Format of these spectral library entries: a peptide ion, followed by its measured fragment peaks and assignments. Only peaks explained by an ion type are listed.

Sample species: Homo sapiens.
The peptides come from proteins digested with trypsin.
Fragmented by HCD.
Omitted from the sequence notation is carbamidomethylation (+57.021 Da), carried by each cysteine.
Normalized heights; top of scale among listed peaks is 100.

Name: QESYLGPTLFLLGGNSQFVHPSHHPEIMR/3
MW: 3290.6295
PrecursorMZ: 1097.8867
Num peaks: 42
230.113 15 a2
240.097 11 b2-H2O
241.081 11 b2-NH3
251.103 6 int. SY
258.108 29 b2
327.130 17 b3-H2O
328.113 11 b3-NH3
345.140 21 b3
419.244 9 y3
490.194 23 b4-H2O
491.178 24 b4-NH3
508.205 17 b4
552.272 8 y9^2+
593.291 7 a5
603.276 11 b5-H2O
604.268 15 b5-NH3
620.801 9 y10^2+
621.291 14 b5
645.337 54 y5
660.297 13 b6-H2O
661.286 10 b6-NH3
678.307 6 b6
782.393 34 y6
919.456 10 y7
936.951 11 y16^2+
965.459 53 y17^2+
1022.005 26 y18^2+
1078.545 29 y19^2+
1086.547 9 b20-NH3^2+
1091.880 29 precursor-H2O^3+
1103.539 88 y9
1119.548 6 b10-NH3
1143.553 7 y20-NH3^2+
1152.079 37 y20^2+
1208.616 11 y21^2+
1240.600 28 y10
1307.678 55 y23^2+
1336.177 100 y24^2+
1339.666 7 y11
1392.719 31 y25^2+
1486.744 9 y12
1929.914 11 y17
How sure: 99%